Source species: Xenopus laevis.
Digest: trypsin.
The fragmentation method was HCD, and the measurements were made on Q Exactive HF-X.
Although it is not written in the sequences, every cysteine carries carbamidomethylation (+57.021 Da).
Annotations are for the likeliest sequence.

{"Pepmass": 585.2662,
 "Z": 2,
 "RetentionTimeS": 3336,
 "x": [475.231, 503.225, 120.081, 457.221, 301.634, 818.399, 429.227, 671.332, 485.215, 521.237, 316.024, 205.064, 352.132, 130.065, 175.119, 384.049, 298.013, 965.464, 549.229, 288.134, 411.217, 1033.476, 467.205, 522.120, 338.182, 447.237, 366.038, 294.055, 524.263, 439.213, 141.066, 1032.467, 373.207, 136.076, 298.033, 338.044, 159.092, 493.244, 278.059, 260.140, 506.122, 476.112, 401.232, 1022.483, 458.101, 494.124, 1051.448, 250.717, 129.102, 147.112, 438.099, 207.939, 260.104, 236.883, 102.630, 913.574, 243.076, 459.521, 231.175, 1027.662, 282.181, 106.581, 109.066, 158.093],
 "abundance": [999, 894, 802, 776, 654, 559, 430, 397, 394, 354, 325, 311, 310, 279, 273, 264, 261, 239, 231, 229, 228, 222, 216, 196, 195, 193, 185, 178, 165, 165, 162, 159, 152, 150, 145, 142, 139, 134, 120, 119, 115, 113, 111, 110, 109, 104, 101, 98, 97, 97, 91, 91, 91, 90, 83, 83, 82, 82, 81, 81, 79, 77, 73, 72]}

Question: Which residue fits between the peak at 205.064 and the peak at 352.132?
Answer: The match is phenylalanine (F): gap 147.068, residue mass 147.068.

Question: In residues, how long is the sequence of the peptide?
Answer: It contains 8 residues.

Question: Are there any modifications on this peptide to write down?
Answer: Yes. To report: oxidation on M1.

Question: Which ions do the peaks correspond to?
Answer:
F immonium: 120.081
Y immonium: 136.076
b2-CH4SO: 141.066
y1-NH3: 158.093
W immonium: 159.092
y1: 175.119
b2: 205.064
b3-CH4SO: 288.134
y2: 338.182
b3: 352.132
y3: 524.263
y4: 671.332
y5: 818.399
y6: 965.464
y7: 1022.483

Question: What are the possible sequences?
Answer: M(+15.99)GFFFWYR - 99%

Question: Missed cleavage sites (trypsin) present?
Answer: No, none.

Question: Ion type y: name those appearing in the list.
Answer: y1, y2, y3, y4, y5, y6 and y7.